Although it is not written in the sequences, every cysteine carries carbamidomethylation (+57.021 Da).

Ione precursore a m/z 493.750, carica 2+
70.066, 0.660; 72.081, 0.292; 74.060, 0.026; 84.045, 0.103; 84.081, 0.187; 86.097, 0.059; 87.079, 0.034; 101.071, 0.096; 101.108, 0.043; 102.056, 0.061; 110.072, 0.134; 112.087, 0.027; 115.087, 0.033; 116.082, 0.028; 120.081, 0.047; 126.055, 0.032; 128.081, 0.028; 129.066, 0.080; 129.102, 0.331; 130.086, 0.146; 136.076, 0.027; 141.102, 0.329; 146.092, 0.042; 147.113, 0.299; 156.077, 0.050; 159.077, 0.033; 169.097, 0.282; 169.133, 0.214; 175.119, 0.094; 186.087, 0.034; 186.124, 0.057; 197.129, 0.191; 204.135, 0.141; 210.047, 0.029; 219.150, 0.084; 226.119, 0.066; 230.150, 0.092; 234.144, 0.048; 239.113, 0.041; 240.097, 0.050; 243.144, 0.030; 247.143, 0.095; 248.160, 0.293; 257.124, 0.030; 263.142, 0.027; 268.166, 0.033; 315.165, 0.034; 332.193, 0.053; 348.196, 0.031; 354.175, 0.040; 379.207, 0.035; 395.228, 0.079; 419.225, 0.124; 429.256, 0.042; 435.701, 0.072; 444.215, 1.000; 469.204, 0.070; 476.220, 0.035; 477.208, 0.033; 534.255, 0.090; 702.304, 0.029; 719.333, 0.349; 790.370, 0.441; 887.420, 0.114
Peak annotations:
ion	m/z
y9 2+	444.215
immonium P	70.066
y8	790.370
y7	719.333
y1-H2O	129.102
internal PA-CO	141.102
y1	147.113
immonium V	72.081
internal PA	169.097
a2	169.133
b2	197.129
immonium K-NH3	84.081
y1-NH3	130.086
y2	204.135
y4	419.225
y9	887.420
immonium Q-NH3	84.045
immonium Q	101.071
y5	534.255
internal AG	129.066
y9-NH3 2+	435.701
internal PAGQD	469.204
internal PAG	226.119
y2-H2O	186.124
y3	332.193
immonium K	101.108
internal PAGQ	354.175
internal GQ	186.087
y3-NH3	315.165
b3	268.166
internal AGQ	257.124
y7-NH3	702.304
Leading candidate: VPAGQDSQGK 99%
Molecular formula: C40H67N13O16; Theoretical neutral mass: 985.4829 Da; Explained intensity: 77%; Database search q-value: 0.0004; Protein: MICOS complex subunit Mic10 (F54A3.5, Q9N4K0); Measured neutral mass: 985.485 Da

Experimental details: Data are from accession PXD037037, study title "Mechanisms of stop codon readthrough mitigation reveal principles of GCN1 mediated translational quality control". Organisms in this study: Caenorhabditis elegans and Homo sapiens. Cleavage enzyme: trypsin. The fragmentation method was HCD, and the measurements were made on Q Exactive HF.